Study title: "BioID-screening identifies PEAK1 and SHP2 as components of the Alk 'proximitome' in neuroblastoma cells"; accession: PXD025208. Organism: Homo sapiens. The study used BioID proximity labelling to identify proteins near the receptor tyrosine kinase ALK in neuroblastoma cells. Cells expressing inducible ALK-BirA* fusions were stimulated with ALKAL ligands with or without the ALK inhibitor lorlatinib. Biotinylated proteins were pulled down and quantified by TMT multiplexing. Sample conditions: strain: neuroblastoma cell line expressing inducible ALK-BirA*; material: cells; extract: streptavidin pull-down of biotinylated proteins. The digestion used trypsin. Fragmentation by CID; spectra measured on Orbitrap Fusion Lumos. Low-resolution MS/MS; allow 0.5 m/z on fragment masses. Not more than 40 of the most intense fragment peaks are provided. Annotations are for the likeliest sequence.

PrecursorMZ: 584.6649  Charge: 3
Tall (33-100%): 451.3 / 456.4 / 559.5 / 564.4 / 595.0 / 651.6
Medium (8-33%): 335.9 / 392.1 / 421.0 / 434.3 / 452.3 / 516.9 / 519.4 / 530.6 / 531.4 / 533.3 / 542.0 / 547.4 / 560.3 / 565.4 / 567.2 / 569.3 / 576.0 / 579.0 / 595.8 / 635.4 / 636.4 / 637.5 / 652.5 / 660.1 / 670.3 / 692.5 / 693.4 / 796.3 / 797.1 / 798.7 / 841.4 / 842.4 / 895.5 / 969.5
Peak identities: 335.9 (b_3++), 421.0 (b_5++), 434.3 (b_1+), 451.3 (y_1+), 452.3 (y_1+ 13C), 456.4 (b_6++), 530.6 (b_7++), 533.3 (b_2+), 542.0 (y_8++), 547.4 (y_2-NH3+), 559.5 (b_8++), 564.4 (y_2+), 565.4 (y_2+ 13C), 595.0 (b_9++), 635.4 (y_3+), 651.6 (b_10++), 660.1 (y_10++), 670.3 (b_3+), 692.5 (y_4+), 693.4 (y_4+ 13C), 841.4 (y_5+), 842.4 (y_5+ 13C), 895.5 (y_6-NH3+), 969.5 (y_7+)
Peptide matches:
1. (tmtpro)-EVHLGAC(mmts)GALK(tmtpro) [confident]
Modified residues: a TMTpro tag on the N-terminus, methylthio (MMTS) blocking on C7 and a TMTpro tag on K11; Elemental formula: C64[13C]14H132N16[15N]4O20S2; Calculated mass: 1750.9719 Da; Mass error: +0.5 ppm; Cleavages seen: 10 of 10; Protein's organism: Homo sapiens; Residues whose order the peaks leave open: none